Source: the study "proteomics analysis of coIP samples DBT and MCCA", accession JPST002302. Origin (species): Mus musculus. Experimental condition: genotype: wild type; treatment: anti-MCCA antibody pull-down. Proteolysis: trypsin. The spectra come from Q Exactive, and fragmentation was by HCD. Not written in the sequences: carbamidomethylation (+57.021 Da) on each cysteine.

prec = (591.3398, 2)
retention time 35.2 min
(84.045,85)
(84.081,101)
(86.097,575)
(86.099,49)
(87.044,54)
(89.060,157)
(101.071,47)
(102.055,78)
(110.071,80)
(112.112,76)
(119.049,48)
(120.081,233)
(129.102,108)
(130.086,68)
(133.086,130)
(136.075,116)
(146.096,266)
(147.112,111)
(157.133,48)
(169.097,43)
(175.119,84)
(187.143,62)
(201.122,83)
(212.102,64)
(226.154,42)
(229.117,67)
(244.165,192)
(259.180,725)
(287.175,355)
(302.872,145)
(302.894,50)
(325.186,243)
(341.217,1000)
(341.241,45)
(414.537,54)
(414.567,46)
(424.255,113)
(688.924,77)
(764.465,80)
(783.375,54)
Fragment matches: 147.112: y1 +K, 244.165: y2 +P, 341.217: y3 +P, 764.465: y7, 287.175: b2 +[Delta:H(2)C(2)]-LF, 129.102: y1-H2O, 130.086: y1-NH3, 226.154: y2-H2O, 112.112: a1, 259.180: a2, 212.102: int. PN, 325.186: int. PNL, 424.255: int. PNLV, 84.081: immonium K-NH3, 86.097: immonium L/I, 120.081: immonium F
ID: [Delta:H(2)C(2)]-LFMPNLVPPK
Confidence: 85%
Theoretical neutral mass: 1180.6678 Da
Mass error: -2.4 ppm
Share of listed intensity explained: 67%
Backbone bonds with an ion: 5 of 9
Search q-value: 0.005